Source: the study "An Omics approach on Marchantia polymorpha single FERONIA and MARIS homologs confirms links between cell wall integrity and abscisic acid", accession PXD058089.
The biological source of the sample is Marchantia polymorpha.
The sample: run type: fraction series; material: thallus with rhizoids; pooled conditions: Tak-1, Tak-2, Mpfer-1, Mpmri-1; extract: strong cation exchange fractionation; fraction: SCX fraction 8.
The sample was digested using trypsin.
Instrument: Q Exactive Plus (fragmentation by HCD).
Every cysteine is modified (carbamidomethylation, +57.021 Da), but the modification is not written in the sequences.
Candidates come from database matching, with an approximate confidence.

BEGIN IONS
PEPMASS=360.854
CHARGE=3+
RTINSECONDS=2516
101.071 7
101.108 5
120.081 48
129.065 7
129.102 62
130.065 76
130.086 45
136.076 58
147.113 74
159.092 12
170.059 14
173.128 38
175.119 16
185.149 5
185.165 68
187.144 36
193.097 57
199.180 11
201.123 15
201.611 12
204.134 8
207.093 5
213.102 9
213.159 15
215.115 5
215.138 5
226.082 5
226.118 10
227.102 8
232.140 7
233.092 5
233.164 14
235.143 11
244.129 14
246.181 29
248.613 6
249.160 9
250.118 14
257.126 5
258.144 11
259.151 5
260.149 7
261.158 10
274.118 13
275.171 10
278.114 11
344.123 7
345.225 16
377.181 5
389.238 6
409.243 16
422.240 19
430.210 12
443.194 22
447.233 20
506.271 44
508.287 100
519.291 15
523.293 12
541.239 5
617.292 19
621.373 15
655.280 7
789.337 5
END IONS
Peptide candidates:
1) KDWQNYVK 0.99
Share of listed intensity explained: 31%
Backbone bonds with an ion: 6 of 7
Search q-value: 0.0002
Organism: Marchantia polymorpha
Residues the ladder does not order: K1-D2
Ion assignments: Q immonium = 101.07, a1 = 101.11, y1-H2O = 129.10, y1-NH3 = 130.09, Y immonium = 136.08, y1 = 147.11, W immonium = 159.09, b3-NH3++ = 207.09, b2-H2O = 226.12, b2-NH3 = 227.10, b2 = 244.13, y2 = 246.18, internal-NYV = 377.18, y3 = 409.24, b3 = 430.21, y4 = 523.29, b4-NH3 = 541.24, b5-NH3 = 655.28